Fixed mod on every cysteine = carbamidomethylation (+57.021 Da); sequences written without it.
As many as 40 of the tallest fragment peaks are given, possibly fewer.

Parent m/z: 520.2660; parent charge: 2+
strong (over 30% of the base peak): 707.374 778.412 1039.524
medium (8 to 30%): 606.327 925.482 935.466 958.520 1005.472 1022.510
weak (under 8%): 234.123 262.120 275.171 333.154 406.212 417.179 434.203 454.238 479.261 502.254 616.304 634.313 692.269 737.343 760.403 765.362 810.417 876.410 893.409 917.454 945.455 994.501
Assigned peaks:
mz,ion
778.412,y7
707.374,y6
1039.524,p
606.327,y5
925.482,y8
234.123,a2
262.120,b2
333.154,b3
760.403,y7-H2O
406.212,y4
434.203,b4
616.304,b5-H2O
634.313,b5
454.238,y8-H2O++
275.171,y3
765.362,b6
417.179,b4-NH3
Best candidate: NFATK[Lactyl]MGAK
Estimated probability: 90%
PTMs: lactylation on K5
Calculated monoisotopic mass: 1038.5168 Da
Intensity explained: 76%
Backbone bonds with an ion: 6 of 8
Protein: ATP-dependent 6-phosphofructokinase, muscle type (Pfkm, P47857)
Protein's organism: Mus musculus
Residues whose order the peaks leave open: G7-K9

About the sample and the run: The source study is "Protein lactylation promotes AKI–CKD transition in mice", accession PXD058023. Source organism: Mus musculus. The protein sample was treated with trypsin for digestion. The measurements were made on timsTOF Pro. Processing: isotope clusters collapsed and converted to charge 1; other peaks left as measured.